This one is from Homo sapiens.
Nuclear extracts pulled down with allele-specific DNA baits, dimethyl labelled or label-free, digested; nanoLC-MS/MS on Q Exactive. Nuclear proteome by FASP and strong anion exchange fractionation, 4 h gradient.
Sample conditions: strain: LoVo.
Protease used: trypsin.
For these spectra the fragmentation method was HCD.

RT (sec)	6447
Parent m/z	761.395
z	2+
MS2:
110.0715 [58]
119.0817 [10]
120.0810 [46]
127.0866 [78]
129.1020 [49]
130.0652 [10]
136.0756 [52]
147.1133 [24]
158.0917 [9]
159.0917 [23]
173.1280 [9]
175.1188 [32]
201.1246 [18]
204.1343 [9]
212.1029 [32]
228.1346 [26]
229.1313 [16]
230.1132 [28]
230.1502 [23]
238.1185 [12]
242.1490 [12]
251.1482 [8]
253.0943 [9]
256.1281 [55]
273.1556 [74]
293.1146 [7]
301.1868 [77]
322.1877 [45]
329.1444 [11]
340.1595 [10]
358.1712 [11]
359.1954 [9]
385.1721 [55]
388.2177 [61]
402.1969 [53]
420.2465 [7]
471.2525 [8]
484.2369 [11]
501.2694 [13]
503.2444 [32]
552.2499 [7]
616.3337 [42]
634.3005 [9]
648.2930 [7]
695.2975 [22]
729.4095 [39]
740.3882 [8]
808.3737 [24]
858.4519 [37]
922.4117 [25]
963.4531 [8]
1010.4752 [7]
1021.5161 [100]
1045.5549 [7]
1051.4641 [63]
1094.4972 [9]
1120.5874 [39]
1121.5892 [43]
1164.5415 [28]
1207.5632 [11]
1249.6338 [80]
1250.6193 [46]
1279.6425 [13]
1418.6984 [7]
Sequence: [Carbamyl]-TKEVYELLDSPGK
Estimated confidence: 0.99
Also possible: none close
PTMs: carbamylation on the N-terminus
Backbone bonds with an ion: 11 of 12
Source protein: Bifunctional phosphoribosylaminoimidazole carboxylase/phosphoribosylaminoimidazole succinocarboxamide synthetase (PAICS, P22234)
Measured neutral mass: 1520.775 Da
Residues whose order the peaks leave open: T1-K2
Labelled peaks: 147.1133 = y1 | 204.1343 = y2 | 301.1868 = y3 | 388.2177 = y4 | 503.2444 = y5 | 616.3337 = y6 | 729.4095 = y7 | 858.4519 = y8 | 1021.5161 = y9 | 1120.5874 = y10 | 1249.6338 = y11 | 273.1556 = b2 | 402.1969 = b3 | 501.2694 = b4 | 129.1020 = y1-H2O | 256.1281 = b2-NH3 | 385.1721 = b3-NH3 | 484.2369 = b4-NH3 | 293.1146 = internal-YE | 136.0756 = imm Y | 1121.5892 = y10 isotope